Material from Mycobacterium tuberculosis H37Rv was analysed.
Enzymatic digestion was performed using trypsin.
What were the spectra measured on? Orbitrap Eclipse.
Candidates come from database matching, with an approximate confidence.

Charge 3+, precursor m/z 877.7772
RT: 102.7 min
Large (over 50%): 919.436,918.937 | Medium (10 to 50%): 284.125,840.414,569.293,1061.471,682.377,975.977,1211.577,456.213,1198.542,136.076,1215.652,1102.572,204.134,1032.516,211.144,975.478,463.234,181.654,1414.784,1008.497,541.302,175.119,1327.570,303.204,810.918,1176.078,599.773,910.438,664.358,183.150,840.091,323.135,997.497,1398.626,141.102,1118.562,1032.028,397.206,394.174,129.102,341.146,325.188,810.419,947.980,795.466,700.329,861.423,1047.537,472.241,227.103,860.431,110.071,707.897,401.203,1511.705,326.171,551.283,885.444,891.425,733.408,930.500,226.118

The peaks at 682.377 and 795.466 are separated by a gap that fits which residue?
The two peaks differ by 113.089; this matches leucine or isoleucine (L/I), residue mass 113.084.

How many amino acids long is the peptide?
Its length is 24 residues.

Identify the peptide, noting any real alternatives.
IPADTALLPEVLAEHGYNTYC(+57.02)VGK
Reliability: near certain
Could also be: -

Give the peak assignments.
204.134  y2
303.204  y3
463.234  y4
1061.471  y9
1198.542  y10
599.773  y10 2+
1327.570  y11
1398.626  y12
1511.705  y13
918.937  y16 2+
975.478  y17 2+
1032.028  y18 2+
211.144  b2
397.206  b4
569.293  b6
682.377  b7
795.466  b8
129.102  y1-H2O
910.438  y16-NH3 2+
551.283  b6-H2O
664.358  b7-H2O
183.150  a2
541.302  a6
284.125  int PAD
326.171  int PEV
401.203  int DTAL
456.213  int PADTA
110.071  H immonium
136.076  Y immonium
919.436  y16 2+ isotope
975.977  y17 2+ isotope